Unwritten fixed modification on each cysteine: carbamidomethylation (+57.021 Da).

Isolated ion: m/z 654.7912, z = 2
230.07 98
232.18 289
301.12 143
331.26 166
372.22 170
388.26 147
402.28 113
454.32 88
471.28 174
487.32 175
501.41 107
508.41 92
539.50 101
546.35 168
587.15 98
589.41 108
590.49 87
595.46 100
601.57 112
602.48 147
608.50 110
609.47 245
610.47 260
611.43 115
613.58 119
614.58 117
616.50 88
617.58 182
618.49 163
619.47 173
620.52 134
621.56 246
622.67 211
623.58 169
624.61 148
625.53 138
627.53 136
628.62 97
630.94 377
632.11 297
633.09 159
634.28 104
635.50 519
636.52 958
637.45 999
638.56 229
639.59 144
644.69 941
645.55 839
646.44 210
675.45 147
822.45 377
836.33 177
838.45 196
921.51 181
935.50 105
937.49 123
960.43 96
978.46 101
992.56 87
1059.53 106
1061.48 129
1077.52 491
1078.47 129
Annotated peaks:
* 232.18 = y2 +GR
* 331.26 = y3 +V
* 402.28 = y4 +A
* 546.35 = y6 +GS
* 675.45 = y7 +E
* 838.45 = y8 +M(diox)
* 937.49 = y9 +V
* 230.07 = b2 +DN
* 301.12 = b3 +A
* 372.22 = b4 +A
* 471.28 = b5 +V
* 978.46 = b10
* 1077.52 = b11 +V
* 454.32 = b5-17
* 960.43 = b10-18
* 1059.53 = b11-18
* 1078.47 = b11 M+1
Proposed sequence: DNAAVM(diox)EGSAVGR (confidence 0.90)
Mods: dioxidation on M6; Molecular formula: C50H85N17O22S; Mass error: -7.4 ppm; Matched intensity: 20%; Bonds covered: 9 of 12; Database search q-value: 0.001; Precursor neutral mass: 1307.568 Da; Order taken from the database: D1-N2, G8-S9, G12-R13

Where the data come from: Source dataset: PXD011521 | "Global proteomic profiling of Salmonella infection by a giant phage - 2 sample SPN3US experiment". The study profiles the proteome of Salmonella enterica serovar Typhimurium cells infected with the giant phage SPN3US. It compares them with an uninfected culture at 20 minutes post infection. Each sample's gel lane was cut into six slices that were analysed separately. Digested with trypsin. Instrument | LTQ Orbitrap Velos. Fragments were measured at unit resolution, so match them within 0.5 m/z.